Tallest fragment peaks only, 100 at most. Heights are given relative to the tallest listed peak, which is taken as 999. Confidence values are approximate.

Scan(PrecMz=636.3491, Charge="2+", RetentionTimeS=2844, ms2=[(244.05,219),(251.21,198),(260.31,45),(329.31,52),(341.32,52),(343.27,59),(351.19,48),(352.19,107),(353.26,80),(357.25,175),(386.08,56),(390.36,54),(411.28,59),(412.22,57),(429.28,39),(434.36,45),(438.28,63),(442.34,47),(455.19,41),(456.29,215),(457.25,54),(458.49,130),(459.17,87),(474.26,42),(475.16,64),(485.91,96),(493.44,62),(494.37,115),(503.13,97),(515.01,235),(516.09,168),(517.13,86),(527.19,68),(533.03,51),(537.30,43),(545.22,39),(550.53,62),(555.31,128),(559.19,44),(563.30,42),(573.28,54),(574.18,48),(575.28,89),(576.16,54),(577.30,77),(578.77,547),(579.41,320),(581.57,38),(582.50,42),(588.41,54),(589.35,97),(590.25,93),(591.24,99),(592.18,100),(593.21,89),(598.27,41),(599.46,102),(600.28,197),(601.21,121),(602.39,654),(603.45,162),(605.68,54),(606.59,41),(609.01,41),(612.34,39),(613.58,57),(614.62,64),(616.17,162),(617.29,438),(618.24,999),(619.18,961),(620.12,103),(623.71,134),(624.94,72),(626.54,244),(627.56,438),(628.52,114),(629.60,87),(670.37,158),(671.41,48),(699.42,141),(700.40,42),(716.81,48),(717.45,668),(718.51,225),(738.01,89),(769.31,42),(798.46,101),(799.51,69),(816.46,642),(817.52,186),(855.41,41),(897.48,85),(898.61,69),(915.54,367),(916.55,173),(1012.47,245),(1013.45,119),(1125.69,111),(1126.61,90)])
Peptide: DGAIVVDGREIK
Conf.: very strong, 99%
Other contenders: none in contention
Modified residues: none; Molecular formula: C54H94N16O19; Precursor error: -3.5 ppm; Matched intensity: 45%; Bonds covered: 9 of 11; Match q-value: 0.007; Protein match: Glyceraldehyde-3-phosphate dehydrogenase (gap, P46795); Protein positions: 59-70; Observed mass: 1270.684 Da; Order taken from the database: G2-A3, R9-E10
Marked peaks: 260.31 -> y_2, 545.22 -> y_4, 602.39 -> y_5, 717.45 -> y_6, 816.46 -> y_7, 915.54 -> y_8, 458.49 -> y_8++, 515.01 -> y_9++, 578.77 -> y_11++, 244.05 -> b_3, 357.25 -> b_4, 456.29 -> b_5, 555.31 -> b_6, 670.37 -> b_7, 1012.47 -> b_10, 1125.69 -> b_11, 798.46 -> y_7-H2O, 438.28 -> b_5-H2O, 537.30 -> b_6-H2O, 699.42 -> y_6-H2O or a_8, 627.56 -> precursor-H2O++, 457.25 -> b_5 M+1, 603.45 -> y_5 M+1, 671.41 -> b_7 M+1, 718.51 -> y_6 M+1, 817.52 -> y_7 M+1, 916.55 -> y_8 M+1, 1013.45 -> b_10 M+1, 1126.61 -> b_11 M+1

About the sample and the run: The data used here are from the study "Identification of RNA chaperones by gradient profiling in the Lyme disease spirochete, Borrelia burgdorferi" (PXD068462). In terms of species, the sample is from Borreliella burgdorferi. The proteins underwent trypsin digestion. MS instrument: LTQ Orbitrap Velos | fragmentation: CID. Fragment masses are of low resolution, good to about 0.5 m/z.